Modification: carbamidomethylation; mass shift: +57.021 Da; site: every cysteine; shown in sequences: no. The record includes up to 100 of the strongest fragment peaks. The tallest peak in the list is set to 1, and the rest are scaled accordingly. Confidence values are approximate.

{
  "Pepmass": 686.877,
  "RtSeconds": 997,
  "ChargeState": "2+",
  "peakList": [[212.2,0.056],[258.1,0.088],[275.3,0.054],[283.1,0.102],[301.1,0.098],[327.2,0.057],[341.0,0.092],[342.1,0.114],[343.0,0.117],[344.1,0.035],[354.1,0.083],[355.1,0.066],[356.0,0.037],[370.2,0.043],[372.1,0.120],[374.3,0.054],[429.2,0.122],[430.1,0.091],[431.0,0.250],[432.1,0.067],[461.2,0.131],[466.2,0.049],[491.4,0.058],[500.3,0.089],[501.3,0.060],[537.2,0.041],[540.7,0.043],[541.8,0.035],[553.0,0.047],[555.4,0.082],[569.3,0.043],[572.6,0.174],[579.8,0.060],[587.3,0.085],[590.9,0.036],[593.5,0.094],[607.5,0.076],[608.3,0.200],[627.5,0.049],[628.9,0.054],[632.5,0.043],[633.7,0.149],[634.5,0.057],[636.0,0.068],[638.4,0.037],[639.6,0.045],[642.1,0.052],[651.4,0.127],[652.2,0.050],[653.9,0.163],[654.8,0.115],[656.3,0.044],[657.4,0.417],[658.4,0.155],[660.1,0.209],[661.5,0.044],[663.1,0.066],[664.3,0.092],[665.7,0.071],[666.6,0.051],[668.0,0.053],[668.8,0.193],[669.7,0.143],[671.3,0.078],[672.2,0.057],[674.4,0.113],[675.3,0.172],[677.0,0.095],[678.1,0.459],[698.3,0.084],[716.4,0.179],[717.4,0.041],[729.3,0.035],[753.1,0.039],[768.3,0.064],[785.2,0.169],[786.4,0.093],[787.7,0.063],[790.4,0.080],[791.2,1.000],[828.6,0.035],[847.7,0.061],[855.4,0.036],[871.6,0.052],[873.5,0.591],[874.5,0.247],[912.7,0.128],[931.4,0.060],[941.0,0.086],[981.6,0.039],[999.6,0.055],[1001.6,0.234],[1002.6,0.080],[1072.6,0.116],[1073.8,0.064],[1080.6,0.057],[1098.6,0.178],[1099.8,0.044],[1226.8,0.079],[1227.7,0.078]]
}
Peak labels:
| m/z | ion |
|---|---|
| 873.5 | y8 |
| 678.1 | precursor-18^2 |
| 657.4 | y6 |
| 874.5 | y8 isotope |
| 1001.6 | y9 |
| 716.4 | b8 |
| 1098.6 | b12 |
| 572.6 | y11^2 |
| 658.4 | y6 isotope |
| 461.2 | y4 |
| 651.4 | y13^2 |
| 372.1 | b5 |
| 1072.6 | y10 |
| 283.1 | b4-18 |
| 301.1 | b4 |
| 500.3 | b6 |
| 587.3 | b7 |
| 698.3 | b8-18 |
| 354.1 | b5-18 |
| 1002.6 | y9 isotope |
| 1226.8 | b13 |
| 1073.8 | y10 isotope |
| 1080.6 | b12-18 |
| 212.2 | b3-18 |
| 999.6 | b11 |
| 275.3 | y2 |
| 374.3 | y3 |
| 569.3 | b7-18 |
| 717.4 | b8 isotope |
| 981.6 | b11-18 |
| 855.4 | y8-18 |
Peptide candidates:
#1 ASAAAKSEPVSVQK | very high, 99%
PTMs: none
Molecular formula: C58H101N17O21
Share of listed intensity explained: 40%
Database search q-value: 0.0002
Species: Mus musculus
Neutral mass: 1371.739 Da
Order not fixed by the main ion series: S2-A3, P9-V10

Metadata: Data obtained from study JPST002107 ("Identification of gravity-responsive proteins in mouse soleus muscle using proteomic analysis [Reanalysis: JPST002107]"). Organism(s): Mus musculus. Proteins were cut into peptides with trypsin. MS instrument: LTQ Orbitrap Elite | fragmentation: CID. Fragment tolerance: 0.5 m/z.